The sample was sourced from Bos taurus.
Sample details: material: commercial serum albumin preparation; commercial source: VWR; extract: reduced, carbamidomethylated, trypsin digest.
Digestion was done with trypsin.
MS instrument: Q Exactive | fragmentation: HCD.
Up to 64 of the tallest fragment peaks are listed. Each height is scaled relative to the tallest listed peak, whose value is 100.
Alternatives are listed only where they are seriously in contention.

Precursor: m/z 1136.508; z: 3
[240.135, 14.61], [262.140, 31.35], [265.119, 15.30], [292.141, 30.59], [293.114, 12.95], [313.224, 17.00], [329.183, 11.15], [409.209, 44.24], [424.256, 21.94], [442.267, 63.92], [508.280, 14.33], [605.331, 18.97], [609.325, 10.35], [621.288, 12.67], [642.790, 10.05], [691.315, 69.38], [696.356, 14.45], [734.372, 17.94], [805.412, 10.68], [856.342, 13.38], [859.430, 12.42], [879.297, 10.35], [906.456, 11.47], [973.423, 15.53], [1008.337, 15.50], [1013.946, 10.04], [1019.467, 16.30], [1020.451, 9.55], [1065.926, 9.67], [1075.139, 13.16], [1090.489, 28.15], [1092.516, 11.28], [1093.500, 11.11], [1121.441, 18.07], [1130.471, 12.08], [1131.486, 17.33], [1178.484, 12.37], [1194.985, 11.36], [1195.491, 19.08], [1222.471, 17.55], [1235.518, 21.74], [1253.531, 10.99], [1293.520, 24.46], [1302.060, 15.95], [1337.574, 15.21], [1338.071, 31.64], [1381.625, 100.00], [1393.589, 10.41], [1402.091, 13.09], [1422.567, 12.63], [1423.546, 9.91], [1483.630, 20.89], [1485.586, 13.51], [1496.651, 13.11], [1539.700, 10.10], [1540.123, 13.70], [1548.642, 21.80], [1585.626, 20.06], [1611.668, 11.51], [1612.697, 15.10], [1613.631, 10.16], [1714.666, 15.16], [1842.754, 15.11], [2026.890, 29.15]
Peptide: LAKEYEATLEEC[+57.0215]C[+57.0215]AKDDPH[+57.0215]AC[+57.0215]YSTVFDK (highly likely, 90%)
Calculated monoisotopic mass: 3406.4792 Da
Protein: Albumin (ALB, P02769)
Protein positions: 372-399
Explained peaks:
mz,ion
1381.625,y11
691.315,y11^2
442.267,b4
409.209,y3
1338.071,y22^2 13C
262.140,y2
292.141,internal PH[+57.0215]
2026.890,b17
1090.489,y9
1293.520,y21-17^2
424.256,b4-18
1483.630,y24^2
1195.491,y19^2 13C
605.331,b5
1121.441,y18-18^2
734.372,b6
313.224,b3
1019.467,y8
1302.060,y21^2
265.119,internal EY-28
1337.574,y22^2
696.356,y6
508.280,y4
1496.651,y12
1402.091,y23^2
293.114,internal EY
859.430,y7
1130.471,y18^2
1611.668,y13
906.456,b8
1194.985,y19^2
329.183,internal AKE
805.412,b7
1393.589,y23-17^2
609.325,y5
642.790,y10^2
1013.946,b17^2
1065.926,y17^2